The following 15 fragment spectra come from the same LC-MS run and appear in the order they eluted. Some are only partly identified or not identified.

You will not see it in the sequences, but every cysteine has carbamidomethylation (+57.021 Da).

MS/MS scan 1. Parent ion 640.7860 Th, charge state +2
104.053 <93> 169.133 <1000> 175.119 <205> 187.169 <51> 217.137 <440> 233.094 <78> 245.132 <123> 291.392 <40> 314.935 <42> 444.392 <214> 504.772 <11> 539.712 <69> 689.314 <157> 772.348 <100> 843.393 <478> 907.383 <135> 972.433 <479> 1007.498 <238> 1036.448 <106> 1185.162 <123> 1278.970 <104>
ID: LMEAM[Oxidation]QEQER (0.90)
Fragment matches: {"imm M": 104.053, "y1": 175.119, "a2": 217.137, "b2": 245.132, "y5": 689.314, "y7-CH4SO": 843.393, "y7": 907.383, "y8-CH4SO": 972.433, "y8": 1036.448}

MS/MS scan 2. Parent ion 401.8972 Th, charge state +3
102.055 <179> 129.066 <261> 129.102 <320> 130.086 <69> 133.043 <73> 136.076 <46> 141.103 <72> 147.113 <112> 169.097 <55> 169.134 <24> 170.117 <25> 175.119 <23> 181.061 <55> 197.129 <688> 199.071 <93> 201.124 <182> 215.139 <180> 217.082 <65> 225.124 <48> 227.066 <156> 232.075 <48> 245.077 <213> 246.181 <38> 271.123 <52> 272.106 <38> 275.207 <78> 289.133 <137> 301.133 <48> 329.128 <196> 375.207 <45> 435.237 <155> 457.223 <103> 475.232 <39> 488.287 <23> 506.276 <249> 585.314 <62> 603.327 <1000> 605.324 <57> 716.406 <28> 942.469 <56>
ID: M[Oxidation]KVILNQDVK (0.90)
Fragment matches: {"y1-H2O": 129.102, "y1-NH3": 130.086, "y1": 147.113, "y2": 246.181, "b3": 375.207, "b4": 488.287, "y6": 716.406}

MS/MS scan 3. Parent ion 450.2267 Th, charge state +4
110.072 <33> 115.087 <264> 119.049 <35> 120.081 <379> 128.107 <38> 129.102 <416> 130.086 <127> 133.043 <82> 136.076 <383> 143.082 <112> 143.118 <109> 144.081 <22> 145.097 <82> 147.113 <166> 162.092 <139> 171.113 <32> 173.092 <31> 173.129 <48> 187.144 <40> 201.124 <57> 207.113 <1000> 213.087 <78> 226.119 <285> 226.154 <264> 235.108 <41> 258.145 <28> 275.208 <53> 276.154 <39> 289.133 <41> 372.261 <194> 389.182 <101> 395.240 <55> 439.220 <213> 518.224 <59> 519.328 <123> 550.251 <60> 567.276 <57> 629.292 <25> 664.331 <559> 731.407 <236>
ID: AAVTACKDSYPDFPKK (0.90)
Fragment matches: {"a2": 115.087, "imm F": 120.081, "y1-H2O": 129.102, "y1-NH3": 130.086, "imm C(cam)": 133.043, "imm Y": 136.076, "b2": 143.082, "y1": 147.113, "y2": 275.208, "y3": 372.261, "y4": 519.328, "y6": 731.407}

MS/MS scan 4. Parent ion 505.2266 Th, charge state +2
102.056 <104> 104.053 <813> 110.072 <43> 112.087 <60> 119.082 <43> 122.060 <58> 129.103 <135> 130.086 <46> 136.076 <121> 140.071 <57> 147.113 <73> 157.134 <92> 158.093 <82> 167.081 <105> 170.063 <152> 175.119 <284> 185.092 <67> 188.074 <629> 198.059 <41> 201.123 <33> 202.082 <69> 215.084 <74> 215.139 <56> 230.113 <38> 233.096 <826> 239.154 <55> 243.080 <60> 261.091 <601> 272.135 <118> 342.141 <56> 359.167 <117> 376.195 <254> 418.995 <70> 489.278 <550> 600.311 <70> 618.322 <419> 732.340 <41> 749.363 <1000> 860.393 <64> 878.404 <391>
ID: MEMELSNR (0.99)
Fragment matches: {"imm E": 102.056, "imm M": 104.053, "imm R-NH3": 112.087, "y1-NH3": 158.093, "y1": 175.119, "int LS": 201.123, "int SN": 202.082, "a2": 233.096, "b2-H2O": 243.080, "b2": 261.091, "y2-NH3": 272.135, "y3-NH3": 359.167, "y3": 376.195, "y4": 489.278, "y5-H2O": 600.311, "y5": 618.322, "y6-NH3": 732.340, "y6": 749.363, "y7-H2O": 860.393, "y7": 878.404}

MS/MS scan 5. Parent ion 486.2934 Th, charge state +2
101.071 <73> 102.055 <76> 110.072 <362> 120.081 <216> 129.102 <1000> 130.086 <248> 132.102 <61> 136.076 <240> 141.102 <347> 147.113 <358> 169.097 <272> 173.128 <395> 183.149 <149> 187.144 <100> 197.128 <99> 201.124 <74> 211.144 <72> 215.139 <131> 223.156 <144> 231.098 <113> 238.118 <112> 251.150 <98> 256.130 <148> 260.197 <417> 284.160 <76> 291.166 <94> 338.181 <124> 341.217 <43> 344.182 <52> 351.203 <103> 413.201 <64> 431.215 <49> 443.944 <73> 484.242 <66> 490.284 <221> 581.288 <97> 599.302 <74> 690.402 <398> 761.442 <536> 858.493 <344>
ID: LPASITEIK (0.99)
Fragment matches: {"imm E": 102.055, "y1-H2O": 129.102, "y1-NH3": 130.086, "y1": 147.113, "a2": 183.149, "b2": 211.144, "int PAS-H2O": 238.118, "int PAS": 256.130, "y2": 260.197, "int ITE": 344.182, "b4-H2O": 351.203, "int SITE": 431.215, "y4": 490.284, "int PASITE": 599.302, "y6": 690.402, "y7": 761.442, "y8": 858.493}

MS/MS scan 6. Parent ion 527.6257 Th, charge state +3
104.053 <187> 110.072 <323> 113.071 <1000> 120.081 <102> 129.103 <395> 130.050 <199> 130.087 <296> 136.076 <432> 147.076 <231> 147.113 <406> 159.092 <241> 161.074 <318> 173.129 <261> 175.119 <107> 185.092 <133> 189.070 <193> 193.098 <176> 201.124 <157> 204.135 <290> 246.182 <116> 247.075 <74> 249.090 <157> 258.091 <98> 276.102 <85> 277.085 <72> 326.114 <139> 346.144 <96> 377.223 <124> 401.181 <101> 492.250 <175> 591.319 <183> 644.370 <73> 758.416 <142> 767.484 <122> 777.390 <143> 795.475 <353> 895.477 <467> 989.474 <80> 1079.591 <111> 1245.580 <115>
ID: GMSLIALHNGGGVGIGK (0.99)
Fragment matches: {"imm M": 104.053, "imm H": 110.072, "y1-H2O": 129.103, "y1-NH3": 130.087, "y1": 147.113, "a2": 161.074, "b2": 189.070, "y2": 204.135, "b3-H2O": 258.091, "b3": 276.102, "y8": 644.370, "y9": 758.416, "y10": 895.477, "y12": 1079.591}

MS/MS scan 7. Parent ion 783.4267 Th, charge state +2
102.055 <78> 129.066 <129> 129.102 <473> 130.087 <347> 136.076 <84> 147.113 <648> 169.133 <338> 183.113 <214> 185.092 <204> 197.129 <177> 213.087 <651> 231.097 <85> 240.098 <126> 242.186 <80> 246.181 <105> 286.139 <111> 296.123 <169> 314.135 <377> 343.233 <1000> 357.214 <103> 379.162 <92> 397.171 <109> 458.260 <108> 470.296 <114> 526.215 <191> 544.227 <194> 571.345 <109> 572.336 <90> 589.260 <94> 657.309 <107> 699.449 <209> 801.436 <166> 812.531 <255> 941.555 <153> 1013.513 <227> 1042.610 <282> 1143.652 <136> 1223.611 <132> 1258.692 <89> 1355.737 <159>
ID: [Gln->pyro-Glu]-QVPDTTEIKLDPVK (0.99)
Fragment matches: {"imm E": 102.055, "y1-H2O": 129.102, "y1-NH3": 130.087, "y1": 147.113, "int VP-CO": 169.133, "a2": 183.113, "int PD-CO": 185.092, "int VP": 197.129, "int PD": 213.087, "int TE": 231.097, "int IK": 242.186, "y2": 246.181, "int PDT-H2O": 296.123, "int PDT": 314.135, "y3": 343.233, "int KLD": 357.214, "y4": 458.260, "int IKLD": 470.296, "int PDTTE": 544.227, "y5": 571.345, "y10²⁺": 572.336, "int PDTTEI": 657.309, "y6": 699.449, "y7": 812.531, "y8": 941.555, "y9": 1042.610, "y10": 1143.652, "b11": 1223.611, "y11": 1258.692, "y12": 1355.737}

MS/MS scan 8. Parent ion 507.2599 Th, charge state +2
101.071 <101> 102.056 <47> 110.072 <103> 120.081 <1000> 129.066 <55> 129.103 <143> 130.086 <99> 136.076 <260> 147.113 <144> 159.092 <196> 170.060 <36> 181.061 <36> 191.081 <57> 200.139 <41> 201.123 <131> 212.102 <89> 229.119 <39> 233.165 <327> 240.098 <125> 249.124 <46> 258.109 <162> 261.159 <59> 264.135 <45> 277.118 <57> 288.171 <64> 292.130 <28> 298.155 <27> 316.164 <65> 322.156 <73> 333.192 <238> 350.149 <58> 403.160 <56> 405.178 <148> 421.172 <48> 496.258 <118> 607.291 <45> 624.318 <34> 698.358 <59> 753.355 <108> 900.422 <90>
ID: LFEQYWK (0.99)
Fragment matches: {"imm Q": 101.071, "imm E": 102.056, "imm F": 120.081, "y1-H2O": 129.103, "y1-NH3": 130.086, "imm Y": 136.076, "y1": 147.113, "imm W": 159.092, "a2": 233.165, "int EQ-H2O": 240.098, "int FE-CO": 249.124, "int EQ": 258.109, "b2": 261.159, "int QY-CO": 264.135, "int FE": 277.118, "int QY": 292.130, "y2-NH3": 316.164, "int YW-CO": 322.156, "y2": 333.192, "int YW": 350.149, "int EQY-H2O": 403.160, "int FEQ": 405.178, "int EQY": 421.172, "y3": 496.258, "y4-NH3": 607.291, "y4": 624.318, "y5": 753.355, "y6": 900.422}

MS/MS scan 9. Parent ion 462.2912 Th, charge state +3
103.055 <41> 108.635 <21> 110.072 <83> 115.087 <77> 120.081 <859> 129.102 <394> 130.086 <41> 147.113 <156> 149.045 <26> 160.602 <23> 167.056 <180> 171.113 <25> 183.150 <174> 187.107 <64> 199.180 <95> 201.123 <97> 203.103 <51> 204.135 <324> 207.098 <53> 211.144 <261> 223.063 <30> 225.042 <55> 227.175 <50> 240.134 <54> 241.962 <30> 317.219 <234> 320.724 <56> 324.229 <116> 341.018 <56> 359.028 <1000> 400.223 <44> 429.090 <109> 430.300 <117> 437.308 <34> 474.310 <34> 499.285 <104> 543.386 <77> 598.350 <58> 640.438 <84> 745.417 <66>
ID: AAEKVVFPLILGK (0.99)
Fragment matches: {"a2": 115.087, "imm F": 120.081, "y1-H2O": 129.102, "y1-NH3": 130.086, "y1": 147.113, "int LG": 171.113, "int PL-CO": 183.150, "y2-NH3": 187.107, "int LI-CO": 199.180, "y2": 204.135, "int PL": 211.144, "int LI": 227.175, "y3": 317.219, "y6²⁺": 320.724, "int PLI": 324.229, "b4": 400.223, "y4": 430.300, "int KVVF": 474.310, "b5": 499.285, "y5": 543.386, "b6": 598.350, "y6": 640.438, "b7": 745.417}

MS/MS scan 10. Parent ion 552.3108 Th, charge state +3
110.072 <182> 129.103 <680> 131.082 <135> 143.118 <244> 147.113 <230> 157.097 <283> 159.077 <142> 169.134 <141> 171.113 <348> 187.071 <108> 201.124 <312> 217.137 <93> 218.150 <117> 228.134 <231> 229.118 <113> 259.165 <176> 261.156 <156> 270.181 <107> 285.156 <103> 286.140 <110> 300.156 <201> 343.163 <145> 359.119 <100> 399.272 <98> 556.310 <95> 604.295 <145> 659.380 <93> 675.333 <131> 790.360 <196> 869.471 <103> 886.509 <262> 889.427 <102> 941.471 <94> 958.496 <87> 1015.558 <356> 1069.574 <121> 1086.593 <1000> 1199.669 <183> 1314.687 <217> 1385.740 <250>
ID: LGVADIAEQVRELNK (0.99)
Fragment matches: {"y1-H2O": 129.103, "y2²⁺": 131.082, "a2": 143.118, "y1": 147.113, "int GV": 157.097, "b2": 171.113, "int AD": 187.071, "int DI-CO": 201.124, "int QV": 228.134, "int DI": 229.118, "y2": 261.156, "b3": 270.181, "int VAD": 286.140, "int ADI": 300.156, "int GVAD": 343.163, "y5": 659.380, "y7": 886.509, "y8": 1015.558, "y9-NH3": 1069.574, "y9": 1086.593, "y10": 1199.669, "y11": 1314.687, "y12": 1385.740}
Probably mixed in: SAGINLIVVDAGDDVAK (3+, m/z 552.97): b2 159.077, y2 218.150, b6 556.310, y6 604.295, y7 675.333, y8 790.360, y9 889.427

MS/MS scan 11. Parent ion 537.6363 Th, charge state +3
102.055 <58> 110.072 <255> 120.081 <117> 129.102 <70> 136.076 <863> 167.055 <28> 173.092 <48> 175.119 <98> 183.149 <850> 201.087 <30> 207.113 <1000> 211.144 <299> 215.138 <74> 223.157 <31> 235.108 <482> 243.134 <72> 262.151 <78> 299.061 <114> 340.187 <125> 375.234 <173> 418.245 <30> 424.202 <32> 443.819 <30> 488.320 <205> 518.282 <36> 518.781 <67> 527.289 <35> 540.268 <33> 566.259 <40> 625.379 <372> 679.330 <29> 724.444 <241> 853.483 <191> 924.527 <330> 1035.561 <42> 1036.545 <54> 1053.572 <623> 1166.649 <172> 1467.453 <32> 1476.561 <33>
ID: AYLPIEAEVHILSR (0.99)
Fragment matches: {"imm E": 102.055, "imm H": 110.072, "imm Y": 136.076, "int EA-CO": 173.092, "y1": 175.119, "int LP-CO": 183.149, "int EA": 201.087, "a2": 207.113, "int LP": 211.144, "int IE-CO": 215.138, "b2": 235.108, "int IE": 243.134, "y2": 262.151, "int PIE": 340.187, "y3": 375.234, "y7-H2O²⁺": 418.245, "y4": 488.320, "y9-H2O²⁺": 518.282, "y9-NH3²⁺": 518.781, "y9²⁺": 527.289, "int PIEAE": 540.268, "y5": 625.379, "y6": 724.444, "y7": 853.483, "y8": 924.527, "y9-H2O": 1035.561, "y9-NH3": 1036.545, "y9": 1053.572, "y10": 1166.649}

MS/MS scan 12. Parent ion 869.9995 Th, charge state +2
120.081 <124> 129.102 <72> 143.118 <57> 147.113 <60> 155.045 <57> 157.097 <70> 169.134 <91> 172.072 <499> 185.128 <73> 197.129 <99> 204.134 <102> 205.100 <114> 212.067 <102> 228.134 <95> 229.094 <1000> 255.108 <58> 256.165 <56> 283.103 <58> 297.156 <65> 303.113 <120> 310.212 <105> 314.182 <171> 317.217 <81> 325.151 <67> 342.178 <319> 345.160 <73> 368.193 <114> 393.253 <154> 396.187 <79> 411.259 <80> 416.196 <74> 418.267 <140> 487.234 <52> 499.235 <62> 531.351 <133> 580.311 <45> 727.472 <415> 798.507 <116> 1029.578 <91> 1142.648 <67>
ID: NGGIIAAICAAPVLTLGK (0.99)
Fragment matches: {"y1-H2O": 129.102, "y1": 147.113, "b2-NH3": 155.045, "int PV-CO": 169.134, "b2": 172.072, "int IA": 185.128, "int PV": 197.129, "y2": 204.134, "b3-NH3": 212.067, "int GGI": 228.134, "b3": 229.094, "int IAA": 256.165, "int CAA": 303.113, "int PVL": 310.212, "a4": 314.182, "y3": 317.217, "b4-NH3": 325.151, "b4": 342.178, "int AIC": 345.160, "int PVLT": 411.259, "int AAIC": 416.196, "y4": 418.267, "y5": 531.351, "b7-NH3": 580.311, "y7": 727.472, "y8": 798.507, "y10": 1029.578}

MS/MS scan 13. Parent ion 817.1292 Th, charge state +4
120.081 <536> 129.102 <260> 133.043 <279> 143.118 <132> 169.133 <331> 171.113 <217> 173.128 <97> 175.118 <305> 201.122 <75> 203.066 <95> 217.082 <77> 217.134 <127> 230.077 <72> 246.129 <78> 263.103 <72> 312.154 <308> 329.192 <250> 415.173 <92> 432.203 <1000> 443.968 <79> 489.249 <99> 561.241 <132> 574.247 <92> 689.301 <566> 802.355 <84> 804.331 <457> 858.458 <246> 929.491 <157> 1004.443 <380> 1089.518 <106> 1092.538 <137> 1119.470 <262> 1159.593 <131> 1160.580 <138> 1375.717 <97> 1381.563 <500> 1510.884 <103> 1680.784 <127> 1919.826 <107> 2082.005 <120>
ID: TDSVKDLVACIGISDNPVDFDSLDQEPCR (0.90)
Fragment matches: {"imm F": 120.081, "imm C(cam)": 133.043, "int VA-CO": 143.118, "int VA": 171.113, "int IS-CO": 173.128, "y1": 175.118, "int IS": 201.122, "int DS": 203.066, "b2": 217.082, "int DN": 230.077, "int DF": 263.103, "int PVD": 312.154, "y3-NH3": 415.173, "y3": 432.203, "y4": 561.241, "int PVDFD": 574.247, "y5": 689.301, "y6": 804.331, "b8": 858.458, "b9": 929.491, "y8": 1004.443, "b10": 1089.518, "y9": 1119.470, "y11": 1381.563}

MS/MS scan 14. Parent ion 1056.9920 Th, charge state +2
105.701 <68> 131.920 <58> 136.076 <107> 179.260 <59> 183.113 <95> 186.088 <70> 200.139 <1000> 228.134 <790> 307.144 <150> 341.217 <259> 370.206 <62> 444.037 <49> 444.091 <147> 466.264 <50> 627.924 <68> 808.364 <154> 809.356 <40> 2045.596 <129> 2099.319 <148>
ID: NIIAAYDEMGQVMQEICK (0.60)
Fragment matches: {"imm Y": 136.076, "int GQ": 186.088, "a2": 200.139, "b2": 228.134, "y2": 307.144, "b3": 341.217, "b5-NH3": 466.264, "y6": 808.364}

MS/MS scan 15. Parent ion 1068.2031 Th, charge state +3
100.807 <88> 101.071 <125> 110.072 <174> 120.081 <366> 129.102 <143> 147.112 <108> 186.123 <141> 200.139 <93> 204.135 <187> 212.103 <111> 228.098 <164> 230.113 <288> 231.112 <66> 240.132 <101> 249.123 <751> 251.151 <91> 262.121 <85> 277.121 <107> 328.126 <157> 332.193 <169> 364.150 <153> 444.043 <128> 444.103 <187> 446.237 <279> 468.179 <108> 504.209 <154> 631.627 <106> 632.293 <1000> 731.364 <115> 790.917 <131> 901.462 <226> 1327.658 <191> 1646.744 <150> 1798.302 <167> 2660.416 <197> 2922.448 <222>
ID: EFSGTQVLEGVTFDLHEGEILGLVGENGAGK (0.90)
Fragment matches: {"imm Q": 101.071, "imm H": 110.072, "imm F": 120.081, "y1-H2O": 129.102, "y1": 147.112, "y2-H2O": 186.123, "y2": 204.135, "int TQ-H2O": 212.103, "int TQ": 230.113, "a2": 249.123, "int LH": 251.151, "b2": 277.121, "y4": 332.193, "b3": 364.150, "y5": 446.237, "b5-H2O": 504.209, "y7": 632.293, "y8": 731.364, "y10": 901.462}

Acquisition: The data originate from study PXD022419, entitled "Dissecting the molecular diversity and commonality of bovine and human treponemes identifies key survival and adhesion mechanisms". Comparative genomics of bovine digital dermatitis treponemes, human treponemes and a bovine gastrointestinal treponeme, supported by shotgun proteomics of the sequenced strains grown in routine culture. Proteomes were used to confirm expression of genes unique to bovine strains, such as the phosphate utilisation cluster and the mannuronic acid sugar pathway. Sample details: material: cell pellet. Proteins were proteolysed with trypsin. MS instrument: Q Exactive.